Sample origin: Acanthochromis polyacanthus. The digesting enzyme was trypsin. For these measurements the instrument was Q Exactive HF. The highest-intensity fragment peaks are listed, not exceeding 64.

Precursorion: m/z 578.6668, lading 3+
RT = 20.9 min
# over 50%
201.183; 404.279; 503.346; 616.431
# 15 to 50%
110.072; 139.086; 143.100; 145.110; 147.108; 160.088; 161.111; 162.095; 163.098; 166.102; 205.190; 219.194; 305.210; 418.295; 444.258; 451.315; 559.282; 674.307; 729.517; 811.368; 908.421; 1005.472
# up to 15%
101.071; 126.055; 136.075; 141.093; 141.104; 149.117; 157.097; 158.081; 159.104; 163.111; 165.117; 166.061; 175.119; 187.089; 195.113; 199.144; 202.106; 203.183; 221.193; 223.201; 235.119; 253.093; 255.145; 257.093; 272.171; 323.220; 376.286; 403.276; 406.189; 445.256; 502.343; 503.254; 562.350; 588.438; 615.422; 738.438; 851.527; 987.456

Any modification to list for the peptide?
Yes, list an iTRAQ 8-plex tag on the N-terminus.

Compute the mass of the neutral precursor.
Subtract 1.00728 from the m/z and multiply the result by 3: 1732.979 Da.

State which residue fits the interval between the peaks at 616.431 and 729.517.
Gap 113.086: leucine or isoleucine (L/I), residue mass 113.084.

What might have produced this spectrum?
[iTRAQ8plex]-VVIIPPHDDATPR
Certainty: confident

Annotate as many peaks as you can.
ion	m/z
b2	503.346
b3	616.431
b1	404.279
Imm-H	110.072
y9	1005.472
y8	908.421
cleaved tag	305.210
y4	444.258
y6	674.307
y5	559.282
b4	729.517
y7	811.368
y1	175.119
internal-PH	235.119
y2-NH3	255.145
y2	272.171
a3	588.438
a1	376.286
internal-HD	253.093
y7^2+	406.189
internal-IPPH	445.256
y9-H2O	987.456
internal-PP	195.113

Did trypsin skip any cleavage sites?
Missed sites: 0.

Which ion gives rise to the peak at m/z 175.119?
The peak at m/z 175.119 is y1: the last residue (R), charge 1+.

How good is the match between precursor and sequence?
m/z calculated: 578.6666. Resulting error: +0.4 ppm.

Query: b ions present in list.
b1, b2, b3 and b4.